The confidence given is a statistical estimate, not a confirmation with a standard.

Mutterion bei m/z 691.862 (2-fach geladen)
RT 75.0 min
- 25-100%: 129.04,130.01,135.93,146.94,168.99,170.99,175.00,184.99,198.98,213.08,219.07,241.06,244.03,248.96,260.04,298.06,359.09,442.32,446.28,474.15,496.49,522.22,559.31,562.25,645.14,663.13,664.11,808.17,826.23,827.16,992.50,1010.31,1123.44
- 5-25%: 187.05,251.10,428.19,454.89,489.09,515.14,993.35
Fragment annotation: 146.94 (y_1) | 446.28 (y_4) | 992.50 (y_9) | 129.04 (b_2) | 1123.44 (b_11) | 428.19 (y_4-H2O) | 260.04 (b_3 or y_2) | 562.25 (y_10++ or b_11++) | 993.35 (y_9 isotope)
Top hit: GAMMSIAFKEGLK (prob. 0.99)
PTMs: none
Elemental formula: C61H103N15O17S2
Theoretical neutral mass: 1381.7098 Da
Share of listed intensity explained: 27%
Protein match: Replication factor C subunit 1 (RFC1, P35251)
Location: 782-794
Stretches of unproven order: G1-A2, S5-K9, E10-G11

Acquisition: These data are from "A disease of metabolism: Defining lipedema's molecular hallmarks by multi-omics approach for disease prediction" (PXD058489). Sample organism: Homo sapiens. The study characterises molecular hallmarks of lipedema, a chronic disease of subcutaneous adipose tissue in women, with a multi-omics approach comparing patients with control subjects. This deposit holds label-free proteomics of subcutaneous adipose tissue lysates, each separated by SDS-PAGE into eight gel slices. Sample conditions: run type: fraction series; material: subcutaneous adipose tissue; fraction: gel slice 1. The peptides come from proteins digested with trypsin. The peptides were measured on Orbitrap Fusion Lumos. MS2 resolution: low (0.5 m/z tolerance).